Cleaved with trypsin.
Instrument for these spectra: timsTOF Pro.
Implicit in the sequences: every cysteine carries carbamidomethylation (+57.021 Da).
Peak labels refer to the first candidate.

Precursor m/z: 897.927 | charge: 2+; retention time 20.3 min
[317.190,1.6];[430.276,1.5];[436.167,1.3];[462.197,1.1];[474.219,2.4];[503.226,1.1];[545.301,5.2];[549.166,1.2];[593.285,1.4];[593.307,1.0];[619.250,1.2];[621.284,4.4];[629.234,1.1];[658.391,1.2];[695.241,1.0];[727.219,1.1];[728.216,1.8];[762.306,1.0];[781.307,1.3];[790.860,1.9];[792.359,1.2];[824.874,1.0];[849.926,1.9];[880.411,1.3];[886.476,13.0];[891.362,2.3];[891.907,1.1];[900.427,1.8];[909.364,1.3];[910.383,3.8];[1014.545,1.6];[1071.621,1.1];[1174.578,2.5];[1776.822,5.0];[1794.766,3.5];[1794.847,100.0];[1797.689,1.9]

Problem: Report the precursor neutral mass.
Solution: Using (m/z − 1.00728) × 2, the mass is 1793.839 Da.

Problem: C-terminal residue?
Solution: Arginine [R].

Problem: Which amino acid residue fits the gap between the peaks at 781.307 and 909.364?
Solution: The interval measures 128.057 and matches glutamine (Q), residue mass 128.059.

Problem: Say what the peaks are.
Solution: parent 1794.847, y8 886.476, y5 545.301, b6 621.284, y10 1174.578, b5 474.219, b8-H2O 891.362, y14²⁺ 790.860, y3 317.190, y9 1014.545, y4 430.276, b7 781.307, b8 909.364, y6 658.391

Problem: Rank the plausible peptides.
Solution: LTGSDFCQPMLDIAAR
How sure: 99%
Could also be: nothing close

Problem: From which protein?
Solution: Demethylmenaquinone methyltransferase (menG, B2ULA5), residues 72 to 87.

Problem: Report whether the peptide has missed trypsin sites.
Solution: No site was missed.